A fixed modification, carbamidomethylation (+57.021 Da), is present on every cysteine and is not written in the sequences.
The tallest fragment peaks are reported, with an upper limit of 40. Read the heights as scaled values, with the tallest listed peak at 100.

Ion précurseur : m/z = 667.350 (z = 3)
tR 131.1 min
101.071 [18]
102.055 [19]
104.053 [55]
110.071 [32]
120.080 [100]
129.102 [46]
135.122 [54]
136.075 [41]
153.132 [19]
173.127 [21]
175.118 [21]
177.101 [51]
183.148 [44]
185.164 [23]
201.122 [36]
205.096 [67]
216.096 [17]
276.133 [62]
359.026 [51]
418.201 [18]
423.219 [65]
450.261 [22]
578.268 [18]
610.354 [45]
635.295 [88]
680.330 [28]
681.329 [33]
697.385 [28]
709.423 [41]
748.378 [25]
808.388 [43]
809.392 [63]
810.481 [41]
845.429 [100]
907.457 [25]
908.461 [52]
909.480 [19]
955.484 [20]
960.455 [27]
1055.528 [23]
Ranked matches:
1. ISPKGVDIVMDPLGGSDTAK: 90%
Modifications: none | Formula: C86H146N22O30S | Monoisotopic mass: 1999.0296 Da | Intensity explained: 35% | Protein match: Synaptic vesicle membrane protein VAT-1 homolog (VAT1, Q99536) | Organism: Homo sapiens | Precursor neutral mass: 1999.028 Da | Order not fixed by the main ion series: I1-S2, P3-D7, I8-M10, G15-K20
Fragment annotation:
104.05,imm(M)
129.10,y1-H2O
173.13,a2
201.12,b2
423.22,y9++
578.27,y6
610.35,PKGVDI internal
635.30,y7
697.39,b7
748.38,y8
845.43,y9
960.46,y10

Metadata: The sample was prepared from Homo sapiens. Peptides were generated by digestion with trypsin. The technique used to fragment the peptides was HCD.